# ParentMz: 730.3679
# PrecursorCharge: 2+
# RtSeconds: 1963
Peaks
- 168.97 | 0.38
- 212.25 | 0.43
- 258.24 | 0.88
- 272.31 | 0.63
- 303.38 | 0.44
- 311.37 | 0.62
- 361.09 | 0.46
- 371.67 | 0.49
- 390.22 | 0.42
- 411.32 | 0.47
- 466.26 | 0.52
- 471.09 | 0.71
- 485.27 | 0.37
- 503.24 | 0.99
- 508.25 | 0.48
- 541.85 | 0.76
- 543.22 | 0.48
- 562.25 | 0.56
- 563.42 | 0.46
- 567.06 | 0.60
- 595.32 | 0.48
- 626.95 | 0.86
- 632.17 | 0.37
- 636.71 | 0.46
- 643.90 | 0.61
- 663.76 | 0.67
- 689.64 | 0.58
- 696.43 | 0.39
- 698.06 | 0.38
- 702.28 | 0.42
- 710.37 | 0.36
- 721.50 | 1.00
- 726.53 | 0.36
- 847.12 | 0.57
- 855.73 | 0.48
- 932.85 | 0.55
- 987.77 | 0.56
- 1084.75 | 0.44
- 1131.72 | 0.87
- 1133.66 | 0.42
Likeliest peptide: VGTAGSYQEGVHVR, probability 0.99
Mods: none; Species: Deinococcus radiodurans; Observed mass: 1458.721 Da
Annotated peaks:
- 258.24: b3
- 311.37: b4-H2O
- 411.32: y3
- 696.43: y6
- 721.50: prec-H2O(2+)
- 987.77: y8
- 1131.72: y10

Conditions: Digestion protease: trypsin. Fragmentation mode: HCD. Expect fragment mass errors of up to 0.5 m/z.